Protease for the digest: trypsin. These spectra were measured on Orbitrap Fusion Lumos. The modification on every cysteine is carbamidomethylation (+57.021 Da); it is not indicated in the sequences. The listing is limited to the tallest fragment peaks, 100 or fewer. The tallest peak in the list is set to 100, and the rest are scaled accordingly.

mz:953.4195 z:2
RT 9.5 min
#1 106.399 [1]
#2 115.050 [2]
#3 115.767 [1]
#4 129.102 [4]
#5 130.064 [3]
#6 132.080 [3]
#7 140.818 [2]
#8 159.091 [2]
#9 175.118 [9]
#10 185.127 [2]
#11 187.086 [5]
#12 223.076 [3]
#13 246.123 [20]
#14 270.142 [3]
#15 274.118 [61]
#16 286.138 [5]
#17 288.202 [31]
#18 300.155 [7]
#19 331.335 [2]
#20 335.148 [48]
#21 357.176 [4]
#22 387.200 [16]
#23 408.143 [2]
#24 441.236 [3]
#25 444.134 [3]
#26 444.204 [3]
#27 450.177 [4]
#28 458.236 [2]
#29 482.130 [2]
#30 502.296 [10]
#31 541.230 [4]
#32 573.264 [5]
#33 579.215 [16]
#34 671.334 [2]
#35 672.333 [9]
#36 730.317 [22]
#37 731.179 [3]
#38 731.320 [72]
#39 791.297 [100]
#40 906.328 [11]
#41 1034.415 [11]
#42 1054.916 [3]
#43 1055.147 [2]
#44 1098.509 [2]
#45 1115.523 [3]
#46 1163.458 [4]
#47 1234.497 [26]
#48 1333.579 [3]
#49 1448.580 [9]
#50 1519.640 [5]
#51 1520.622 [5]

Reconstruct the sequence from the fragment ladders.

The precursor's neutral mass is 1904.824 Da, given m/z 953.4195 and charge 2+.

y series read C-terminus first; origin at water plus a proton (19.018):
y1 175.118: +156.100 = R
y2 335.148: +160.030 = C(+57.02)
y3 450.177: +115.029 = D
y4 579.215: +129.038 = E
y6 791.297: +212.082 = a mass that would fit D + P
y7 906.328: +115.031 = D
y8 1034.415: +128.087 = K
y9 1163.458: +129.043 = E
y10 1234.497: +71.039 = A
y11 1333.579: +99.082 = V
y? 1519.640: +186.061 = a mass that would fit W, or A + D, or E + G
Last y ion to MH+: 386.19 = a gap that this step does not resolve

b series read N-terminus first; origin at a proton (1.007):
b2 274.118: +273.111 = a mass that would fit C(+57.02) + L/I, or S + W
b3 387.200: +113.082 = L/I
b4 458.236: +71.036 = A
b5 573.264: +115.028 = D
b6 672.333: +99.069 = V
b? 1115.523: +443.190 = a gap that this step does not resolve

What the steps support is [273.111 Da]LADVAEKD[212.082 Da]EDCR; they leave the rest open. L = Leu or Ile.

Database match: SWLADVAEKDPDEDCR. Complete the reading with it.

273.111 = SW (calculated 273.111)
212.082 = PD (calculated 212.080)
The whole peptide comes to 1904.821 Da, against 1904.824 measured.

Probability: 0.99
Fragment assignments: 791.297 (y6), 274.118 (b2), 335.148 (y2), 1234.497 (y10), 246.123 (a2), 579.215 (y4), 387.200 (b3), 906.328 (y7), 1034.415 (y8), 1448.580 (y12), 672.333 (b6), 175.118 (y1), 300.155 (LAD internal), 1519.640 (y13), 573.264 (b5), 286.138 (ADV internal), 450.177 (y3), 1163.458 (y9), 357.176 (ADVA internal), 1333.579 (y11), 444.204 (AEKD internal), 1115.523 (b10), 159.091 (imm(W)), 1098.509 (b10-NH3), 458.236 (b4), 185.127 (LA internal)